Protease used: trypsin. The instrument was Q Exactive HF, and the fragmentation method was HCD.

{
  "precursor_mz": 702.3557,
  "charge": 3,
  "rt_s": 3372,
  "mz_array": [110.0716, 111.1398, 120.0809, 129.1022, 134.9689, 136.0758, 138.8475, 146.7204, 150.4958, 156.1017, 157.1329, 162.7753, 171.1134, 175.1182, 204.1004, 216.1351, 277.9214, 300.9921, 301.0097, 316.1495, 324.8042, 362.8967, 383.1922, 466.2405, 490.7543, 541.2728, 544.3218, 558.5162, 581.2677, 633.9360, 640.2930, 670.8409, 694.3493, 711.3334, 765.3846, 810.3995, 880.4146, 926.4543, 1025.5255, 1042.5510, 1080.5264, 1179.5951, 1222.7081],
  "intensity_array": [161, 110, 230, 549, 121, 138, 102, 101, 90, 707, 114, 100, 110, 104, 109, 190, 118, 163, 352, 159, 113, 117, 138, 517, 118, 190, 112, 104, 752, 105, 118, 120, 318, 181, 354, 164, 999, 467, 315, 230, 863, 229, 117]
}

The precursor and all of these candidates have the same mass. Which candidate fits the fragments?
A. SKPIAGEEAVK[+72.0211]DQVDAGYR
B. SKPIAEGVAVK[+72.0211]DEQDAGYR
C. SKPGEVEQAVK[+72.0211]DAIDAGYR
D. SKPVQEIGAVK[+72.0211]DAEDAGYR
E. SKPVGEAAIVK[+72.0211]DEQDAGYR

C, that is, SKPGEVEQAVK[+72.0211]DAIDAGYR. The b and y ions that match come to 4 for A, 4 for B, 13 for C, 4 for D and 4 for E.

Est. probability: 90%
Peak assignments:
mz,ion
136.0758,Imm-Y
171.1134,internal-AV
175.1182,y1
216.1351,b2
316.1495,internal-K[+72.0211]D
383.1922,y7²⁺
466.2405,y4
581.2677,y5
640.2930,internal-PGEVEQ
670.8409,b12²⁺
694.3493,y6
765.3846,y7
880.4146,y8
926.4543,b9
1025.5255,b10
1080.5264,y9
1179.5951,y10